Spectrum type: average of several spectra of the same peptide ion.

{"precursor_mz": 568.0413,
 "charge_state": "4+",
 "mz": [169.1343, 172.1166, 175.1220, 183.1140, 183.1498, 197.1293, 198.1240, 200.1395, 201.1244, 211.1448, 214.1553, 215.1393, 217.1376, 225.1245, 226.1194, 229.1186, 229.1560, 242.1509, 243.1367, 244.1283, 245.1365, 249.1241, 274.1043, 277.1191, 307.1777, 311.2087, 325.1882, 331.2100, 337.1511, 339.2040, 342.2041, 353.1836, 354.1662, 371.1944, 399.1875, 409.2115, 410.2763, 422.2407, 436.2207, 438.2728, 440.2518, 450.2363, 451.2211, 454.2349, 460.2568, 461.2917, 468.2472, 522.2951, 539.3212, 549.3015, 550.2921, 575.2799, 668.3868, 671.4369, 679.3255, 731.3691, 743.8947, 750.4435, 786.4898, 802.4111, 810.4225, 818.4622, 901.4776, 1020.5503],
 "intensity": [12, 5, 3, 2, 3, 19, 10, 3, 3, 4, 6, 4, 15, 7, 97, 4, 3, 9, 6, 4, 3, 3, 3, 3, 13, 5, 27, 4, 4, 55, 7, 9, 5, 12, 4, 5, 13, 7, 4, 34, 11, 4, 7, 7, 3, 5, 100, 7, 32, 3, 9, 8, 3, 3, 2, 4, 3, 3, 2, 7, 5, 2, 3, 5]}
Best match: MIEFVYPHTHLVAGVDEVGR (0.90)
Formula: C103H157N27O29S
Matched intensity: 8%
Backbone bonds with an ion: 9 of 19
Residues the ladder does not order: M1-I2, E3-Y6, P7-L11, G14-V15, V18-G19
Ions assigned: 175.1220 y1, 217.1376 a2, 245.1365 b2, 331.2100 y3, 460.2568 y4, 575.2799 y5, 731.3691 y7, 743.8947 y14^2+, 802.4111 y8, 901.4776 y9

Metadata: Sampled organism(s): Escherichia coli. How were the ions fragmented? By HCD.